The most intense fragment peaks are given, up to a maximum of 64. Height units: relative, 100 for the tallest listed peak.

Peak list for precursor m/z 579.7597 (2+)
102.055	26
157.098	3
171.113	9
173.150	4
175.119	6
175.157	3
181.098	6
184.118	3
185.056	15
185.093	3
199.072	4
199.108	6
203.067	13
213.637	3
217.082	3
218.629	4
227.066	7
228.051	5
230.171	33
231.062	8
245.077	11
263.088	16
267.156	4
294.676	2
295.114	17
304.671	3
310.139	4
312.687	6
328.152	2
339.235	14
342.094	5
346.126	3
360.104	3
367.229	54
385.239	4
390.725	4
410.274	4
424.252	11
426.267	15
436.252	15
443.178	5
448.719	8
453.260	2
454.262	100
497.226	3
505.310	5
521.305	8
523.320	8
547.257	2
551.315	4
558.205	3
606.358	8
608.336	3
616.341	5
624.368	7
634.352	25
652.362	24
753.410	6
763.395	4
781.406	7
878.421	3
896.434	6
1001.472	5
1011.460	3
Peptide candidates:
#1 [+229.1629]-HSPTEDDE, confident, 99%
Chemical formula: C44[13C]4H72N11[15N]O21
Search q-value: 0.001
Specificity: one end was not made by the enzyme
Residues whose order the peaks leave open: none
Identified fragments: 454.262 b2, 367.229 b1, 230.171 intact tag, 102.055 immonium E, 634.352 b4-H2O, 652.362 b4, 263.088 y2, 436.252 b2-H2O, 426.267 a2, 339.235 a1, 203.067 int. DD-CO, 245.077 y2-H2O, 171.113 int. PT-CO, 231.062 int. DD, 523.320 a3, 448.719 b6²⁺, 624.368 a4, 781.406 b5, 753.410 a5, 199.108 int. PT, 896.434 b6, 181.098 int. PT-H2O, 443.178 int. PTED, 310.139 int. PTE-H2O, 551.315 b3, 763.395 b5-H2O, 878.421 b6-H2O, 185.093 int. SP, 157.098 int. SP-CO, 346.126 int. TED, 360.104 y3-H2O, 558.205 int. PTEDD, 497.226 b7-H2O²⁺, 1011.460 b7, 328.152 int. PTE

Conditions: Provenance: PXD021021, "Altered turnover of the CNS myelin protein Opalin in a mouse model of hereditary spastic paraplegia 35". Sample origin: Mus musculus. Recorded for this sample: material: brain myelin; mixed conditions: wild type and FA2H knockout at 6, 13 and 17 months. Digested with trypsin. Measured on LTQ Orbitrap Velos. The peak lists were processed by MaxQuant, which moves fragments of known charge to their 1+ m/z.